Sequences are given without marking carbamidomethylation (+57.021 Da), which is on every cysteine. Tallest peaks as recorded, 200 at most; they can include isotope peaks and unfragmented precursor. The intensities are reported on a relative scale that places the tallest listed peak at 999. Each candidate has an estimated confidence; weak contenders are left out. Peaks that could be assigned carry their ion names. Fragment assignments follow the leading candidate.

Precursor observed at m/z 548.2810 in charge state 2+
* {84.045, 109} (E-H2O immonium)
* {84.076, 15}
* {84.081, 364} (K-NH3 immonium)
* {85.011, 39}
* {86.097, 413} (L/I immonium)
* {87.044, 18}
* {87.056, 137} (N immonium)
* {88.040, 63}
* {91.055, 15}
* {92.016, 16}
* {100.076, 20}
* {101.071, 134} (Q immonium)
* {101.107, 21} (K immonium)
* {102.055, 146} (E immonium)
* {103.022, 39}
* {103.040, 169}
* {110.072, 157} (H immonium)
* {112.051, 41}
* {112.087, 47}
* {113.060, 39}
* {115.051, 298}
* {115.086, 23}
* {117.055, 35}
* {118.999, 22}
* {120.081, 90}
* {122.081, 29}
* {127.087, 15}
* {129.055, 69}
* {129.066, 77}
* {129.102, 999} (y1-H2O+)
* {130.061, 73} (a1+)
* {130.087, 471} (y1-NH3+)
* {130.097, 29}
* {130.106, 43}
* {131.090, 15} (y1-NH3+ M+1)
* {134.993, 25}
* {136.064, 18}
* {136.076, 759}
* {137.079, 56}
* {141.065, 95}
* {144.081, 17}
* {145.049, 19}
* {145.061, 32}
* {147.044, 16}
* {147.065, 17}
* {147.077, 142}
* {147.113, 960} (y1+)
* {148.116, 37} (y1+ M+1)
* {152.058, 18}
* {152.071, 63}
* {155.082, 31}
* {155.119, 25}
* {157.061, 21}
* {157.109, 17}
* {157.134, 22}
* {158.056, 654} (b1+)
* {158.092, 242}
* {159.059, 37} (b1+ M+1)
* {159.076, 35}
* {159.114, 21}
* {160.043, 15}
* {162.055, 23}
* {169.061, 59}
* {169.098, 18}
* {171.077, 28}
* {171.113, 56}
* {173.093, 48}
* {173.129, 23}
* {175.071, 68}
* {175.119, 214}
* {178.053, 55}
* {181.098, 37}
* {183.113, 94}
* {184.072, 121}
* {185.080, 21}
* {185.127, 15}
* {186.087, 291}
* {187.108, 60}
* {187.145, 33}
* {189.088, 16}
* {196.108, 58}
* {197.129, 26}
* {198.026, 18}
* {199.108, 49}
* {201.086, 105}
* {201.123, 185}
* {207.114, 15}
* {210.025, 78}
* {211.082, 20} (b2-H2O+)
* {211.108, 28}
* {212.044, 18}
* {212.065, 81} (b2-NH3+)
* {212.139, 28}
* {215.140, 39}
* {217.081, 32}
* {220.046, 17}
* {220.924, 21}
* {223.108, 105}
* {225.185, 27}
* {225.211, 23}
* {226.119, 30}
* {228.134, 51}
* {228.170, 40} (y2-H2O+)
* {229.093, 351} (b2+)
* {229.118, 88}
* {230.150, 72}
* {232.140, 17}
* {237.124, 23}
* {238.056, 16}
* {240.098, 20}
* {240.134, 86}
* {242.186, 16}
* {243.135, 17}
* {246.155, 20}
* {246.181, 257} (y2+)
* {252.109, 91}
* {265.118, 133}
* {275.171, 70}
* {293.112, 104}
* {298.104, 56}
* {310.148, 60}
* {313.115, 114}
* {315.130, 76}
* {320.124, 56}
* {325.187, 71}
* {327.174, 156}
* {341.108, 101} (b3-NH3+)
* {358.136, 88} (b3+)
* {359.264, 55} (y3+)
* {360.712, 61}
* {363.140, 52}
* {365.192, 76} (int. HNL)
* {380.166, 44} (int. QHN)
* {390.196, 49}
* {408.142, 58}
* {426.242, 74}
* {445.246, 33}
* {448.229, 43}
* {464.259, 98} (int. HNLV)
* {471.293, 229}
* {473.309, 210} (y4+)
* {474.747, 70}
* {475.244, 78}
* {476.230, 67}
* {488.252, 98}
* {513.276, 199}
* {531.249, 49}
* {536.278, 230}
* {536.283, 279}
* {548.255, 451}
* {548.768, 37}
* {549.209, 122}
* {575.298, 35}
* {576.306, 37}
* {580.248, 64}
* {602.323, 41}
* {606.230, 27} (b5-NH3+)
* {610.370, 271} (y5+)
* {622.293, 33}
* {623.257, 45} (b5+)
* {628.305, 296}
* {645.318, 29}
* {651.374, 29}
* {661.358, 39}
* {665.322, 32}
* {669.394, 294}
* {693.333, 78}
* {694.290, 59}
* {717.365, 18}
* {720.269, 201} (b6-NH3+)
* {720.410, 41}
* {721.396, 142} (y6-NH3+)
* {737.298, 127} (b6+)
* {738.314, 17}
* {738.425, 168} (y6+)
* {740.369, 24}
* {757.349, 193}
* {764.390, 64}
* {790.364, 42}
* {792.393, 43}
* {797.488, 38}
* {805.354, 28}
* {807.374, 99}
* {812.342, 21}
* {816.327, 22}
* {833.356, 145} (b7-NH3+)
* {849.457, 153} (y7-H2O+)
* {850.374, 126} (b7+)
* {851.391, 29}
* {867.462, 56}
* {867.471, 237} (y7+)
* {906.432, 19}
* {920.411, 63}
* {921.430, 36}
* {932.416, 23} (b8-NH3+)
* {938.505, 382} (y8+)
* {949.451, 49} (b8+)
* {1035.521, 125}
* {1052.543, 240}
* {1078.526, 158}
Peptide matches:
1) [+43.0058]-NAEQHNLVK: 0.80
Measured neutral mass: 1094.547 Da

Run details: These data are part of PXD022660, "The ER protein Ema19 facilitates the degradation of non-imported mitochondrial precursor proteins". The study's record names Chlamydomonas reinhardtii and Saccharomyces cerevisiae. Yeast grown in full glucose medium, glass-bead lysis, GFP-Trap pull-down, on-bead trypsin digest, C18 stage tips; 30 cm C18 column, 90 min gradient, Q Exactive HF, data-dependent top15 HCD. Experimental condition: material: cell lysate; medium: full medium with 2% glucose; extract: GFP-Trap co-immunoprecipitation, on-bead tryptic digest. Protein digestion was performed with trypsin. Run on Q Exactive HF. Peaks come from MaxQuant's processed lists, in which most multiply charged fragments are given as 1+.